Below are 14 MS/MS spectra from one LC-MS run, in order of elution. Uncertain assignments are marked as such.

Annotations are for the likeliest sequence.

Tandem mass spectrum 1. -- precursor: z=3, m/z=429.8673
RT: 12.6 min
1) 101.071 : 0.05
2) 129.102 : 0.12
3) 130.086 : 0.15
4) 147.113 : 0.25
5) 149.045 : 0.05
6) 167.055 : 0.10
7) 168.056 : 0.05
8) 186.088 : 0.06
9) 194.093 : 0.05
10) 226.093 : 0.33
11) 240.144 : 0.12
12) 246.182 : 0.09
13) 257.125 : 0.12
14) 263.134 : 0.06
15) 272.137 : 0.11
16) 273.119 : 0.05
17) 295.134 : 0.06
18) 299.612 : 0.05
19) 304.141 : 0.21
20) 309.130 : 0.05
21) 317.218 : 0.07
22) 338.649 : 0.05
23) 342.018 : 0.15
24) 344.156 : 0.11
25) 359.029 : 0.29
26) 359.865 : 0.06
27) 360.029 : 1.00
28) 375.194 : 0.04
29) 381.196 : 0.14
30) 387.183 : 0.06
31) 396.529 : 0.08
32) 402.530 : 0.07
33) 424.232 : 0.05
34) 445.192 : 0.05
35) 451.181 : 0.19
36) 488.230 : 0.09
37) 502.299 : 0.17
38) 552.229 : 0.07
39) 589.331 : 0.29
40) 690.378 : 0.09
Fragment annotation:
y1 +K 147.113
y2 +V 246.182
y3 +A 317.218
y5 +GQ 502.299
y6 +S 589.331
y7 +T 690.378
b3 +RMM(+31.99) 451.181
b3(2+) 226.093
b4(2+) +M(+15.99) 299.612
y1-H2O 129.102
y1-NH3 130.086
int(GQA) 257.125
int(SGQ) 273.119
int(SGQA) 344.156
imm. Q 101.071
Candidate peptides:
- RMM(+31.99)M(+15.99)TSGQAVK (prob. 0.50)
- RM(+31.99)MM(+15.99)TSGQAVK (prob. 0.40)

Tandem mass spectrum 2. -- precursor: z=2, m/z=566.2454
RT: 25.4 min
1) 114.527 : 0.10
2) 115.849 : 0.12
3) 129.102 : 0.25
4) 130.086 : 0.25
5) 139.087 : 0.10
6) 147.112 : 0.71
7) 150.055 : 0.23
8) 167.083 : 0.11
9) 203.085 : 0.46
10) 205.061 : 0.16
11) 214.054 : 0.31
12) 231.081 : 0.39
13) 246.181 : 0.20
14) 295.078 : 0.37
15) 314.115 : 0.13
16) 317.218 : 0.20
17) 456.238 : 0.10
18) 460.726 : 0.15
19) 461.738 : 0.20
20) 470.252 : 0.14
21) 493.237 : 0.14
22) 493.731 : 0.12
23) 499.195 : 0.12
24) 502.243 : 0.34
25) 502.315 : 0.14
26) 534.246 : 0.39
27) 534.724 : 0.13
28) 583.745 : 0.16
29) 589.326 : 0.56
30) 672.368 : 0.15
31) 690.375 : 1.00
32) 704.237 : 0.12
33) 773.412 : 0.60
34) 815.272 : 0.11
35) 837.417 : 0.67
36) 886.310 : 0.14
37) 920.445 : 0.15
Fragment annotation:
y1 +K 147.112
y2 +V 246.181
y3 +A 317.218
y6 +SGQ 589.326
y7 +T 690.375
y8 +M(+15.99) 837.417
b2 +M(+31.99)M 295.078
b7 815.272
b8 +A 886.310
y1-H2O 129.102
y1-NH3 130.086
y7-H2O 672.368
y8-CH4SO 773.412
p-CH4SO(2+) 534.246
Candidate peptides:
- M(+31.99)MM(+15.99)TSGQAVK (prob. 0.45)
- MM(+31.99)M(+15.99)TSGQAVK (prob. 0.40)

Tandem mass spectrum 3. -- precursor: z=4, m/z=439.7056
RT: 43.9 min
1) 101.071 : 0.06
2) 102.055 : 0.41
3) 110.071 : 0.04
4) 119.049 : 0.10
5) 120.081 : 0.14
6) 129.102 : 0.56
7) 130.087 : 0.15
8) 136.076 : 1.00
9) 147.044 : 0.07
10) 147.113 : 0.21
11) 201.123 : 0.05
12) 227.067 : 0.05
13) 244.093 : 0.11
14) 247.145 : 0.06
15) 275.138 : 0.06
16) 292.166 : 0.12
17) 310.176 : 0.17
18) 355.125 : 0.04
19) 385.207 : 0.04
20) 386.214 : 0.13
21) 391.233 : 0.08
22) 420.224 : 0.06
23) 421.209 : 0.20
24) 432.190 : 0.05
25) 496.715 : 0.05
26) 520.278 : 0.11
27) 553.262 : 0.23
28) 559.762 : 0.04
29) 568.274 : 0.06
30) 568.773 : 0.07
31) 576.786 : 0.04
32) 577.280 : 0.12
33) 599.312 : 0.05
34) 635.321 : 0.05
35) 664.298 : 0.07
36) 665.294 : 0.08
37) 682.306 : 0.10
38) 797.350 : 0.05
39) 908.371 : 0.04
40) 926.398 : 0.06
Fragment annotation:
y3 +PNR 386.214
b5 599.312
b9(2+) 559.762
y7-H2O(2+) 432.190
y8-H2O(2+) 496.715
b2-H2O(2+) 120.081
imm. Q 101.071
imm. E 102.055
imm. H 110.071
Candidate peptides:
- KQVQDFEENDHPNR (prob. 0.45)

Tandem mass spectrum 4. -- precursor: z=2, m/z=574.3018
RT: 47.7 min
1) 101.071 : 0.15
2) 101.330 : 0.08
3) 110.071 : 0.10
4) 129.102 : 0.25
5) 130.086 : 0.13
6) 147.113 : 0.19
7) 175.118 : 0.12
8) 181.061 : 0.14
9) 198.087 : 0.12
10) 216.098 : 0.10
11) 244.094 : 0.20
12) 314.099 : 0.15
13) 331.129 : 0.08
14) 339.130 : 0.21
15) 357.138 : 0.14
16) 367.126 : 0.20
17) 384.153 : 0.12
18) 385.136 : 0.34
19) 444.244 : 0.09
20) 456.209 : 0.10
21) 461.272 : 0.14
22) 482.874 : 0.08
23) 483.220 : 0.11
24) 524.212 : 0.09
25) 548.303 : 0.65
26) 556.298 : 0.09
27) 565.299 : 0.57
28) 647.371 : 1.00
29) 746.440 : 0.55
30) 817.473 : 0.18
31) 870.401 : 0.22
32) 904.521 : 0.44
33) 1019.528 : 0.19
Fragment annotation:
y1 +K 147.113
y4 +SNI 461.272
y5 +S 548.303
y6 +V 647.371
y7 +V 746.440
y8 +A 817.473
y9 +S 904.521
y10 +D 1019.528
b2 +QD 244.094
b3 +S 331.129
y1-H2O 129.102
y1-NH3 130.086
y4-NH3 444.244
b3-NH3 314.099
b4-H2O 384.153
b4-NH3 385.136
b5-H2O 483.220
b9-H2O 870.401
a1 101.071
a2 216.098
p-H2O(2+) 565.299
Candidate peptides:
- QDSAVVSSNIK (prob. 0.99)
Formula: C47H82N14O19

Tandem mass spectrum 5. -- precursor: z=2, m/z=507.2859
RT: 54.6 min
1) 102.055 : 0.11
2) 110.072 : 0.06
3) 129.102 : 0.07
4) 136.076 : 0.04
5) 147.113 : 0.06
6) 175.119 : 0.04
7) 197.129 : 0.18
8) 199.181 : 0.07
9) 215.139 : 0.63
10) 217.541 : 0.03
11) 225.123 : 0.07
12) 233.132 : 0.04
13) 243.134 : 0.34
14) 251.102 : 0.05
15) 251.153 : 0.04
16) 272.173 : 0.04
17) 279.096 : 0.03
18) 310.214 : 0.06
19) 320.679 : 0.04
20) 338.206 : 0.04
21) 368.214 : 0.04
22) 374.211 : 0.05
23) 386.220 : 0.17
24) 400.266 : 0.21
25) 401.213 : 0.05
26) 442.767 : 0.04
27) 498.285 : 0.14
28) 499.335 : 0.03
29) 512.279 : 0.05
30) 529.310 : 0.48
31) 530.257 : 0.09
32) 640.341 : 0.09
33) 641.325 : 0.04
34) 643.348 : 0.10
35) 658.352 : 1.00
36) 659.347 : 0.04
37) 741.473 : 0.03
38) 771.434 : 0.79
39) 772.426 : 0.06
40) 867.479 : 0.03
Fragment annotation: nothing assigned
Candidate peptides: no peptide assigned

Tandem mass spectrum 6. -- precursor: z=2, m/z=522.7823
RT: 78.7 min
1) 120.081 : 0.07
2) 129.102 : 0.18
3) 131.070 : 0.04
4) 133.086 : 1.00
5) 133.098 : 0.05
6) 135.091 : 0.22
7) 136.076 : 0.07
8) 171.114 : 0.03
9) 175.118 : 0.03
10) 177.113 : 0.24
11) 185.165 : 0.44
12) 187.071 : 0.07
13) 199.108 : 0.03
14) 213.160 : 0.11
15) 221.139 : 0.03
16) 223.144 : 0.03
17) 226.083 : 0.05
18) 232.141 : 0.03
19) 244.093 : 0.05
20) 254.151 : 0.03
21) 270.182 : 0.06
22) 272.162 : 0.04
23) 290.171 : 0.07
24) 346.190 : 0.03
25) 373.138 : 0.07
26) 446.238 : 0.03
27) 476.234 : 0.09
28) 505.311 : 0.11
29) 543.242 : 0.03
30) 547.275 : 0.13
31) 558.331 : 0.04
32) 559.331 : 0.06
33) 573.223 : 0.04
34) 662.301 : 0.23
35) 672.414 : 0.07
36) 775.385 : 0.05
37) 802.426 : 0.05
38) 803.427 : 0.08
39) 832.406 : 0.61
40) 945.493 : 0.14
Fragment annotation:
y2 +E(+14.02)K 290.171
y4 +GE 476.234
y5 +A 547.275
y6 +D 662.301
y7 +I 775.385
y8 +G 832.406
y9 +L 945.493
b2 +VL 213.160
b3 +G 270.182
y1-H2O 129.102
y2-H2O 272.162
a2 185.165
int(LG) 171.114
int(DA) 187.071
int(DAG) 244.093
int(DAGE) 373.138
Candidate peptides:
- VLGIDAGEE(+14.02)K (prob. 0.90)
Formula: C45H77N11O17

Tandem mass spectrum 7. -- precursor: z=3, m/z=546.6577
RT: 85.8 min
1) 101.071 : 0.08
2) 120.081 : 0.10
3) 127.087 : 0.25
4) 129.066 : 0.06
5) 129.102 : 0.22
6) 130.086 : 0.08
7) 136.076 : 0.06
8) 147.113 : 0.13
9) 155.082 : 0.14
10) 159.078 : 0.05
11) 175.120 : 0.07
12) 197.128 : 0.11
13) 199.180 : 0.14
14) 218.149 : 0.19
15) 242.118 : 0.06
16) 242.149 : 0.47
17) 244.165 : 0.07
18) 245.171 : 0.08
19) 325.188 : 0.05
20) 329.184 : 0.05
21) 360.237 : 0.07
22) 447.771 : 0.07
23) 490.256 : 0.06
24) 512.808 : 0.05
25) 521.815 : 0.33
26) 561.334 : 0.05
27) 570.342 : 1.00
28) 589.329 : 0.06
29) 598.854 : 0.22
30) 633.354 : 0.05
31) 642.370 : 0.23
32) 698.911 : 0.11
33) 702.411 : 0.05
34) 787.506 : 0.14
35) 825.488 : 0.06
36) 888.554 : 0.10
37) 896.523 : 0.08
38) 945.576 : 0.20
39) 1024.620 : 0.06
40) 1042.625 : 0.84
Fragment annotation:
y1 +K 147.113
y2 +A 218.149
y7 787.506
y8 +T 888.554
y9 +G 945.576
y10 +P 1042.625
y10(2+) 521.815
y11(2+) +P 570.342
y12(2+) +G 598.854
y13(2+) +S 642.370
y14(2+) +L 698.911
b2 +GA 129.066
b3 +I 242.149
y1-H2O 129.102
y1-NH3 130.086
y10-H2O 1024.620
y10-H2O(2+) 512.808
y11-H2O(2+) 561.334
y13-H2O(2+) 633.354
a2 101.071
int(GP-CO) 127.087
int(GP) 155.082
int(GT) 159.078
Candidate peptides:
- GAILSGPPGTGK(+57.02)TLLAK (prob. 0.70)

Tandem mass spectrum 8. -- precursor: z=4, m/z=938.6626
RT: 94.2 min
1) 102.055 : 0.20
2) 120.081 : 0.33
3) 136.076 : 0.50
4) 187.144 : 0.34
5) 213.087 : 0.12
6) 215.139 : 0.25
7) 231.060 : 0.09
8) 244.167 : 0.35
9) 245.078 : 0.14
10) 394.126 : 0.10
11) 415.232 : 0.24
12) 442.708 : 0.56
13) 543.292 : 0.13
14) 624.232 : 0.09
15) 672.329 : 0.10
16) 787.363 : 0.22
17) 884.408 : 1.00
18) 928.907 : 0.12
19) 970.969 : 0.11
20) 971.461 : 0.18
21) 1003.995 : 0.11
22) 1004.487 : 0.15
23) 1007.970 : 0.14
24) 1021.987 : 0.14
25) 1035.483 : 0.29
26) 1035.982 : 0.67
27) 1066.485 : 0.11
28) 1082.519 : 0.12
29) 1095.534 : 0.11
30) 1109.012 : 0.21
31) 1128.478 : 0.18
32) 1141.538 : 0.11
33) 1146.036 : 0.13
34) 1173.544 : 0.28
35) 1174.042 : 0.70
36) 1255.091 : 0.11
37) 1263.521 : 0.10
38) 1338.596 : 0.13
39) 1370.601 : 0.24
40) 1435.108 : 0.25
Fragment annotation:
y2 +PK 244.167
y4 +GN 415.232
y5 +Q 543.292
y6 +E 672.329
y7 +D 787.363
y8 +P 884.408
y8(2+) 442.708
y10 +DE 1128.478
b2 +TL 215.139
b10 1095.534
b17(2+) 970.969
b18(2+) +E 1035.483
b19(2+) +F 1109.012
b20(2+) +E 1173.544
b21(2+) +Y 1255.091
a2 187.144
int(PD) 213.087
int(DD) 231.060
int(DE) 245.078
int(YDD) 394.126
imm. E 102.055
imm. F 120.081
imm. Y 136.076
b18(2+) M+1 1035.982
b20(2+) M+1 1174.042
Candidate peptides:
- TLVGVSH(+57.02)TNEEVRNM(+15.99)AEEFEYDDEPDEQGNPK (prob. 0.30)
- TLVGVSHTNE(+57.02)EVRNM(+15.99)AEEFEYDDEPDEQGNPK (prob. 0.05)

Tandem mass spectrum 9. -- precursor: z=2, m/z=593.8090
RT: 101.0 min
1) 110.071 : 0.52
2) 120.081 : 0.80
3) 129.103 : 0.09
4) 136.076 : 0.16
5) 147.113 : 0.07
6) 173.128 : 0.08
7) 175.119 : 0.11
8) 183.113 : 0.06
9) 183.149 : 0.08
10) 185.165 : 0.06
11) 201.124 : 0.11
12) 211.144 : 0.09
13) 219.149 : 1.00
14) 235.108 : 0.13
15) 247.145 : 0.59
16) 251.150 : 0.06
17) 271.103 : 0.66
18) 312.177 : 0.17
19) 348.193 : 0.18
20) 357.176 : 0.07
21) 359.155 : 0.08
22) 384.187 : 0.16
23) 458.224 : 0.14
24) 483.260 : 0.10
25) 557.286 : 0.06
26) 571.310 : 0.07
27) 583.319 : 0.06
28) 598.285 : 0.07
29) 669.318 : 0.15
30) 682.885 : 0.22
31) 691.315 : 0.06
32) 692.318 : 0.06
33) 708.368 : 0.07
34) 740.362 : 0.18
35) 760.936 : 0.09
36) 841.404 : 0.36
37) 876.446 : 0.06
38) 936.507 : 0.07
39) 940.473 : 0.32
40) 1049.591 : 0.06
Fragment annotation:
y2 +HD 271.103
y3 +I 384.187
y4 +V 483.260
y5 +D 598.285
y6 +A 669.318
y7 +A 740.362
y8 +T 841.404
y9 +V 940.473
b2 +FV 247.145
a2 219.149
int(VT-CO) 173.128
int(VT-H2O) 183.113
int(VT) 201.124
int(IH) 251.150
int(AADV) 357.176
int(TAAD) 359.155
imm. H 110.071
imm. F 120.081
Candidate peptides:
- FVVTAADVIHD (prob. 0.99)
Formula: C54H83N13O17

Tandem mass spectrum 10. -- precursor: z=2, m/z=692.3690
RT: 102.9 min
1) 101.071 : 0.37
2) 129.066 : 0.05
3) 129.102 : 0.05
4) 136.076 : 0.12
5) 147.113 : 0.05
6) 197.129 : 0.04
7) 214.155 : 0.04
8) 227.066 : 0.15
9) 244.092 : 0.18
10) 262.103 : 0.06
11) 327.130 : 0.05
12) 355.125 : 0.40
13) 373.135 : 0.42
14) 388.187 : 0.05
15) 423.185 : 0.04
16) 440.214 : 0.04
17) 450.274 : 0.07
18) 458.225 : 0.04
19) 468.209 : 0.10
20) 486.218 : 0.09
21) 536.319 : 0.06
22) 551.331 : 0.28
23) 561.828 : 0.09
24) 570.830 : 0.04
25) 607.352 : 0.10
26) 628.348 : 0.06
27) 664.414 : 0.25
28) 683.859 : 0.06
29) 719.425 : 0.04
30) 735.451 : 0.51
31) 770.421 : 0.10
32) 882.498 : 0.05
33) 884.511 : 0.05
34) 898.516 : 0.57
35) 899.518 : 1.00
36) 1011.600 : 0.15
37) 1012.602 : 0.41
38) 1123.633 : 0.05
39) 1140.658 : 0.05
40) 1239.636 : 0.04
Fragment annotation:
y1 +K 147.113
y4 +TFR 551.331
y5 +I 664.414
y6 +A 735.451
y7 +Y 898.516
y8 +L 1011.600
b3 +EDQ 373.135
b4 +L 486.218
y1-H2O 129.102
b2-H2O 227.066
b3-H2O 355.125
b4-H2O 468.209
a4 458.225
p-NH3(2+) 683.859
int(DQ) 244.092
imm. Q 101.071
imm. Y 136.076
Candidate peptides:
- EDQLYAITFRK (prob. 0.99)
Formula: C63H98N16O19

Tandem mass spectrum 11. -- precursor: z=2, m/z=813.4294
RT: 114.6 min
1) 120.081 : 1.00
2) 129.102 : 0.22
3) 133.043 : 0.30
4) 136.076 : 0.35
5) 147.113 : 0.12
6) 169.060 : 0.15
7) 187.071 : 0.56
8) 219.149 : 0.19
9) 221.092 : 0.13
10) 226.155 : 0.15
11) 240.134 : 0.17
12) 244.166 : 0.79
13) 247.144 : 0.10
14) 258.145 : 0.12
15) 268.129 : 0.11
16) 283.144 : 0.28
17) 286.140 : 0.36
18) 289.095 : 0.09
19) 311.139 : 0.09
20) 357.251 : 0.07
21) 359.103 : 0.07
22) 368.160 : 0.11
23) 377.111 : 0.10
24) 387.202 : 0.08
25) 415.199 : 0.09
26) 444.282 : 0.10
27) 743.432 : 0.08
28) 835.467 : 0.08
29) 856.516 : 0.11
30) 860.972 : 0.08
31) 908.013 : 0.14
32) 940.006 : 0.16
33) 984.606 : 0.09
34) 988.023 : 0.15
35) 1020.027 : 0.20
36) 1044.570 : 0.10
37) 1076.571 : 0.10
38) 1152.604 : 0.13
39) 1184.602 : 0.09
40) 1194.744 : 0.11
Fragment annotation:
y1 +K 147.113
y7 835.467
b2 +FV 247.144
y1-H2O 129.102
a2 219.149
imm. F 120.081
Candidate peptides:
- FVESNTIFNLNTVK (prob. 0.50)

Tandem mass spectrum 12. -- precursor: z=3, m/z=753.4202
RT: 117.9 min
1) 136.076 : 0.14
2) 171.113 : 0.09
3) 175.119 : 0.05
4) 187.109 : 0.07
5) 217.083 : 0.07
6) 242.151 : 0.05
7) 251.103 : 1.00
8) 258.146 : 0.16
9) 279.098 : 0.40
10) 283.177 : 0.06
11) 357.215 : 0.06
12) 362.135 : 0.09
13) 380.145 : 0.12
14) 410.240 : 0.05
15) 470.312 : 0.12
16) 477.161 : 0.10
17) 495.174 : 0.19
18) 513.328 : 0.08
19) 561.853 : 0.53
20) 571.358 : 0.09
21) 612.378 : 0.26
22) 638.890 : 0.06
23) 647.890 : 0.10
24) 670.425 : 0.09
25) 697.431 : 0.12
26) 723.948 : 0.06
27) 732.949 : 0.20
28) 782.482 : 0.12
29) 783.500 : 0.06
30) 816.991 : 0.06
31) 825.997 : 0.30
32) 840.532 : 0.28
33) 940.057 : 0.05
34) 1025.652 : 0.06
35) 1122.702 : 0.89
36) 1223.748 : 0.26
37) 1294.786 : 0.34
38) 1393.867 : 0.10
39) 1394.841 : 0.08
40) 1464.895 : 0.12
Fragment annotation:
y1 +R 175.119
y4 +PVV 470.312
y5 +T 571.358
y6 +V 670.425
y8 +GL 840.532
y9 +K(+57.02) 1025.652
y9(2+) 513.328
y10 +P 1122.702
y10(2+) 561.853
y11 +T 1223.748
y11(2+) 612.378
y12 +A 1294.786
y12(2+) 647.890
y13 +V 1393.867
y13(2+) 697.431
y14 +A 1464.895
y14(2+) 732.949
y15(2+) +V 782.482
y16(2+) +S 825.997
y18(2+) +DI 940.057
b2 +DY 279.098
b3 +T 380.145
b4 +D 495.174
y12-H2O(2+) 638.890
y14-H2O(2+) 723.948
y16-H2O(2+) 816.991
b3-H2O 362.135
b4-H2O 477.161
a2 251.103
int(VA) 171.113
int(SV) 187.109
int(TD) 217.083
int(AVA) 242.151
int(SVA) 258.146
int(PK(+57.02)) 283.177
int(SVAV) 357.215
imm. Y 136.076
Candidate peptides:
- DYTDISVAVATPK(+57.02)GLVTPVVR (prob. 0.75)

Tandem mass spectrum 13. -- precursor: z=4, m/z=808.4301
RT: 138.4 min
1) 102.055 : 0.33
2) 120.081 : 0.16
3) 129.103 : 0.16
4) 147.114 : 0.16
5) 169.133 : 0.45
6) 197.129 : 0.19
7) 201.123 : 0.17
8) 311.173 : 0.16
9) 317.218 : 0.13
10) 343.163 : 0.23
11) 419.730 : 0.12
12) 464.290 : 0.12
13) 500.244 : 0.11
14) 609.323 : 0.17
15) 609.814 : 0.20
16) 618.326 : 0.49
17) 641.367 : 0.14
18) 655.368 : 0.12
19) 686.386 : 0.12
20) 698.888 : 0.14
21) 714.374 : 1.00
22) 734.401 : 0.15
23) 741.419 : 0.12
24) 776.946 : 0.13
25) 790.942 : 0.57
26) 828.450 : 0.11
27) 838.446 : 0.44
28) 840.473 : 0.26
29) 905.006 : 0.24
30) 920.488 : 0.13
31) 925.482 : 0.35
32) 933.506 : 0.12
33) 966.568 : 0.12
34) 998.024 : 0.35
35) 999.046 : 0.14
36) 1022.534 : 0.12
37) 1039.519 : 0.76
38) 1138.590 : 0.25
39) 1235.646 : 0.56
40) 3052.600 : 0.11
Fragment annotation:
y1 +K 147.114
y3 +VA 317.218
y4 +F 464.290
y7 +PNY 838.446
y7(2+) 419.730
y8 +S 925.482
y9 +N 1039.519
y10 +V 1138.590
y11 +P 1235.646
y11(2+) 618.326
b4 500.244
b6 +TL 714.374
b11(2+) 655.368
b12(2+) +S 698.888
b14(2+) +LA 790.942
b15(2+) +V 840.473
b16(2+) +E 905.006
b17(2+) +G 933.506
b18(2+) +E 998.024
y1-H2O 129.103
y2-NH3 201.123
y11-H2O(2+) 609.323
y11-NH3(2+) 609.814
a6 686.386
int(PV-CO) 169.133
int(PV) 197.129
int(PVN) 311.173
imm. E 102.055
imm. F 120.081
Candidate peptides:
- LRDDTLPKAWISLAVEGEPVNSPNYFVAK picked at isotope +1 (prob. 0.98)
Formula: C148H229N37O44

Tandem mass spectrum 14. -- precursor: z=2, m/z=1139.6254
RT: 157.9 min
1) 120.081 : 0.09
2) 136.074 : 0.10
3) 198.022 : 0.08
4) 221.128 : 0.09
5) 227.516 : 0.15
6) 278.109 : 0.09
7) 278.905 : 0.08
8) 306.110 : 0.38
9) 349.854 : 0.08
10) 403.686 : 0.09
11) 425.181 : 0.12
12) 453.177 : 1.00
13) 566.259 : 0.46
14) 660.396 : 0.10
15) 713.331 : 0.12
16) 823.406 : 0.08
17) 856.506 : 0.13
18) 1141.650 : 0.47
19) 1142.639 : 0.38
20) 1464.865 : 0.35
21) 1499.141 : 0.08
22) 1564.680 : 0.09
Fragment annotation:
y6 660.396
y8 +PV 856.506
y11 +PST 1141.650
y14 +PLL 1464.865
b2 +(+27.99)-NY 306.110
b3 +F 453.177
b4 +L 566.259
b5 +F 713.331
a2 278.109
a3 425.181
imm. F 120.081
imm. Y 136.074
Candidate peptides:
- (+27.99)-NYFLFTPLLPSTPVGTIELK (prob. 0.40)

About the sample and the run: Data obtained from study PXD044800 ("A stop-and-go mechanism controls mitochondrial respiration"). The sample material stems from Saccharomyces cerevisiae. Mitochondria solubilised in digitonin for blue-native PAGE slices, or in Laemmli buffer for SDS-PAGE sections; in-gel tryptic digestion; nano-LC C18 reversed phase; Orbitrap Exploris 480, positive mode, data-dependent HCD MS/MS, label-free. The sample: material: mitochondria. enzyme=trypsin. Run on Orbitrap Exploris 480.